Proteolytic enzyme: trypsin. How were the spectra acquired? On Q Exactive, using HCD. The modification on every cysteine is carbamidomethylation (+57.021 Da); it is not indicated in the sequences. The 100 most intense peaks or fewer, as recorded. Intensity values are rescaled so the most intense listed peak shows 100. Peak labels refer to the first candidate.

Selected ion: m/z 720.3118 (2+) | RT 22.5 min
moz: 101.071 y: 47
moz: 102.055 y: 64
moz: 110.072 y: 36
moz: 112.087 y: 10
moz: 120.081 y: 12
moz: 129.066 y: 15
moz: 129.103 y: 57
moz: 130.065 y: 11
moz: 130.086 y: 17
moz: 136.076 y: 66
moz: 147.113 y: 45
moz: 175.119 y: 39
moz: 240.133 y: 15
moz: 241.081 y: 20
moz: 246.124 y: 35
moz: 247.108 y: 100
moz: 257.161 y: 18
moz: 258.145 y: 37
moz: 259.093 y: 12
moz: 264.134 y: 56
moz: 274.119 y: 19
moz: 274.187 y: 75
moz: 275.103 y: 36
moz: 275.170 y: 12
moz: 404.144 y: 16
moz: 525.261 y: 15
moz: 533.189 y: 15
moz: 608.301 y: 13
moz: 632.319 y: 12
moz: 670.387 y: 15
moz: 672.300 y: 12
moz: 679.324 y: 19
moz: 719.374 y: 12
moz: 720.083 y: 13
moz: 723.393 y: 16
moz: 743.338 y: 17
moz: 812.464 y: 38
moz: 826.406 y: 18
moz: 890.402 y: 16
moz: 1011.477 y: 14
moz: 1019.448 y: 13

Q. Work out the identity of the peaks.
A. 147.11 y1 +K, 275.17 y2 +Q, 525.26 y4 +SY, 672.30 y5 +M[Oxidation], 743.34 y6 +A, 890.40 y7 +F, 1019.45 y8 +E, 129.10 y1-H2O, 130.09 y1-NH3, 257.16 y2-H2O, 258.15 y2-NH3, 608.30 y5-CH4SO, 826.41 y7-CH4SO, 274.12 b2-H2O, 275.10 b2-NH3, 404.14 b3-NH3, 533.19 b4-NH3, 101.07 a1, 264.13 a2, 241.08 internal EE-H2O, 259.09 internal EE, 102.06 imm. E, 120.08 imm. F, 136.08 imm. Y

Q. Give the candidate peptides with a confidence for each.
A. QYEEFAM[Oxidation]SYQK (99%)

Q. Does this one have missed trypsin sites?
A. No.

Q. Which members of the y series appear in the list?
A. y1, y2, y4, y5, y6, y7 and y8.

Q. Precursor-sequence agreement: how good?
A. The error is +1.1 ppm relative to the theoretical m/z of 720.3110.